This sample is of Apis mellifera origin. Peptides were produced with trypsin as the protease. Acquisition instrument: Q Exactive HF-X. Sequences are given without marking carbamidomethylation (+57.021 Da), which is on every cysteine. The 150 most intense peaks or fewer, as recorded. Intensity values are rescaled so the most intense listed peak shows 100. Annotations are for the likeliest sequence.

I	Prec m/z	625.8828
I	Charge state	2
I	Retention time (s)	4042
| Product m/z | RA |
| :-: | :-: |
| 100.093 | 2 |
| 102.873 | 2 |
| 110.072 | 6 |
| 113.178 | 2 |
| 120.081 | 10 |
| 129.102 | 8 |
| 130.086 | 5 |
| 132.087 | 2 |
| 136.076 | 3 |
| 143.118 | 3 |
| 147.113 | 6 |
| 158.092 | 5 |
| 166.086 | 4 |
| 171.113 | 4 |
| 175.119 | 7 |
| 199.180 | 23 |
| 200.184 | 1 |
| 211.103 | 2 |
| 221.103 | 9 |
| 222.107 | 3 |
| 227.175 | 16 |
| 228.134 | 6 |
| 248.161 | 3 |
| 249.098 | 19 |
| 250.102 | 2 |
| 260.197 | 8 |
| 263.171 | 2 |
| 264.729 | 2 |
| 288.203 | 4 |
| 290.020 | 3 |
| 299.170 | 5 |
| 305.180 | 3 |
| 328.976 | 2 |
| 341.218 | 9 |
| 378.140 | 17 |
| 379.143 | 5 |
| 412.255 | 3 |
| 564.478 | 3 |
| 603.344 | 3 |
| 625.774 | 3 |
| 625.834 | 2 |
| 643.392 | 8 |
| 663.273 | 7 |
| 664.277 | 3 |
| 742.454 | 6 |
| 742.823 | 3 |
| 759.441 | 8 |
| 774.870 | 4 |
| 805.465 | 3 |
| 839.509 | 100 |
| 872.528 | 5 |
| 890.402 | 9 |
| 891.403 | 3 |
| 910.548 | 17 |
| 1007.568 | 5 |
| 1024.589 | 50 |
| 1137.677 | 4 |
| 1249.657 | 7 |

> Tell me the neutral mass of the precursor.
M = (m/z − 1.00728) × 2 = 1249.751 Da.

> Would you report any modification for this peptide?
No modifications to list.

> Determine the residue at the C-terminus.
R (arginine).

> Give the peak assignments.
175.119,y1 +R
288.203,y2 +I
643.392,y5 +NQL
742.454,y6 +V
839.509,y7 +P
910.548,y8 +A
1024.589,y9 +N
1137.677,y10 +L
227.175,b2 +IL
341.218,b3 +N
412.255,b4 +A
158.092,y1-NH3
1007.568,y9-NH3
199.180,a2
228.134,internal LN
299.170,internal LNA
200.184,a2+i

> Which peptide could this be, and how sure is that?
ILNAPVNQLIR
Conf.: very strong

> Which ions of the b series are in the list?
b2, b3 and b4.

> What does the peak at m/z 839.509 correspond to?
The identity of the m/z 839.509 peak is y7: the last 7 residues (PVNQLIR), charge 1+.

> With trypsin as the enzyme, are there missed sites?
Missed sites: 0.

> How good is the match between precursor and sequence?
The expected m/z is 625.8826, making the error +0.3 ppm.